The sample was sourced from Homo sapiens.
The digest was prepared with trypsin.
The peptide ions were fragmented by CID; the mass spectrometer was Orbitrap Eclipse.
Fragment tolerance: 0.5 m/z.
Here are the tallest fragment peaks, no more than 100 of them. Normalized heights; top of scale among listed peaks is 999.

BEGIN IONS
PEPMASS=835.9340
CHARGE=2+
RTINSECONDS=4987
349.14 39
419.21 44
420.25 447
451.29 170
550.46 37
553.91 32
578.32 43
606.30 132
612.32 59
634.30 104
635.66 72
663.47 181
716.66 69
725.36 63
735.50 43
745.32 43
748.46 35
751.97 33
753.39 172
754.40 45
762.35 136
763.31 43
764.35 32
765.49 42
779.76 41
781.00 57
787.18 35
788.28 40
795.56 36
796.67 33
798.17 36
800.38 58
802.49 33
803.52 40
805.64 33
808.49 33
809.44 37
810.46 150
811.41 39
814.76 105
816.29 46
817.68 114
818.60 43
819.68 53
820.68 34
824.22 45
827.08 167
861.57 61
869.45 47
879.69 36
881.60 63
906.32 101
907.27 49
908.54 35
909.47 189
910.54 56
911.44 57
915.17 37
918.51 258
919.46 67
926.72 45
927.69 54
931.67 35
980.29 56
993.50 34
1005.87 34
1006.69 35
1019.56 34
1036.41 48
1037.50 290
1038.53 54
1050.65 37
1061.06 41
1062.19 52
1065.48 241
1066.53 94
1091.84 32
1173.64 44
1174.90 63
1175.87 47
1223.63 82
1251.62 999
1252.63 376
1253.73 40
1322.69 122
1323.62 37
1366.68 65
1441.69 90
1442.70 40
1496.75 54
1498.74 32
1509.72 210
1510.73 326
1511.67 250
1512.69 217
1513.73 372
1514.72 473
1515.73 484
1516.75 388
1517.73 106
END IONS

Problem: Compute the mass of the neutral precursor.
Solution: The value is 1669.853 Da, the product of (m/z − 1.00728) and 2.

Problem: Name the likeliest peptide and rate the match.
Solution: [TMTpro]-DWFGVQWVSSR (99%)

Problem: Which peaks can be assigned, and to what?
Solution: 349.14 -> y3, 420.25 -> b1, 578.32 -> a2, 606.30 -> b2, 634.30 -> y5, 725.36 -> a3, 745.32 -> y6-NH3, 753.39 -> b3, 754.40 -> b3 isotope, 762.35 -> y6, 763.31 -> y6 isotope, 810.46 -> b4, 811.41 -> b4 isotope, 827.08 -> p-H2O^2, 909.47 -> b5, 910.54 -> b5 isotope, 918.51 -> y8, 919.46 -> y8 isotope, 1019.56 -> b6-H2O, 1037.50 -> b6, 1038.53 -> b6 isotope, 1065.48 -> y9, 1066.53 -> y9 isotope, 1223.63 -> b7, 1251.62 -> y10, 1252.63 -> y10 isotope, 1322.69 -> b8, 1323.62 -> b8 isotope, 1496.75 -> b10

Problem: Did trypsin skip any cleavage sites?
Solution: Zero missed sites.

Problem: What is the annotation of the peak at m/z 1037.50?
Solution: m/z 1037.50 is due to b6, that is, the first 6 residues (DWFGVQ), charge 1+.